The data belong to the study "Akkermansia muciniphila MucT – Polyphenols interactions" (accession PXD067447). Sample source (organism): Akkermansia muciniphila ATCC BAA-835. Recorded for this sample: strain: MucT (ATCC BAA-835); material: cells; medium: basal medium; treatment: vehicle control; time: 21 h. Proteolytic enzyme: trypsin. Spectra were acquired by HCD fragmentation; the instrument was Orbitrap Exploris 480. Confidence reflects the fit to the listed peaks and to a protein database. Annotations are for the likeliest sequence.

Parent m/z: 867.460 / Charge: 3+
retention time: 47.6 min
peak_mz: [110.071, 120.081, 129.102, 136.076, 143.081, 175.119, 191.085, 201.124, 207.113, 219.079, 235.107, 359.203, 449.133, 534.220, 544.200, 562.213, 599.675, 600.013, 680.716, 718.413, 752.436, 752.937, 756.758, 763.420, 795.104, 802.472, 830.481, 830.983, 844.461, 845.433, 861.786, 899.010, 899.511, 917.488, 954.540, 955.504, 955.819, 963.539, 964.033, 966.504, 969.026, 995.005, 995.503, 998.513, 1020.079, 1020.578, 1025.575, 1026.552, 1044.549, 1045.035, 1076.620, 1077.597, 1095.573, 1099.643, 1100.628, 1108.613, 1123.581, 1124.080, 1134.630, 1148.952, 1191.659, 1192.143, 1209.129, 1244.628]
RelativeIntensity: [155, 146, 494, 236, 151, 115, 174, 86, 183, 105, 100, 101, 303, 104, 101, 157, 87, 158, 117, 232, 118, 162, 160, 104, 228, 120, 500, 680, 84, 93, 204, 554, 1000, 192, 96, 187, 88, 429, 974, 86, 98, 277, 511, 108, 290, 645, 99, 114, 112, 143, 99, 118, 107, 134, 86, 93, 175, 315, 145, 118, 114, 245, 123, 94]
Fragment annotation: y1 +R at 175.119, y3 +PS at 359.203, y13++ at 752.436, y15++ +GV at 830.481, y16++ +H at 899.010, y17++ +E at 963.539, y18++ +L at 1020.079, y19++ +L at 1076.620, b2 +SM at 219.079, b4 +DD at 449.133, b5 +L at 562.213, b5-H2O at 544.200, a2 at 191.085, a5 at 534.220, prec-NH3+++ at 861.786, H immonium at 110.071, Y immonium at 136.076, y13++ M+1 at 752.937, y15++ M+1 at 830.983, y16++ M+1 at 899.511, y17++ M+1 at 964.033, y18++ M+1 at 1020.578
Interpretation: SMDDLLEHGVTVLTLGQYLRPSR, 0.90
Formula: C113H186N32O36S
Intensity explained: 52%
Bonds covered: 9 of 22
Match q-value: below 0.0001
Source protein: Lipoyl synthase (lipA, B2UR33)
Residues: 226-248
Protein's organism: Akkermansia muciniphila
Precursor neutral mass: 2599.358 Da
Residues the ladder does not order: S1-M2, G9-V10, T11-R20, P21-S22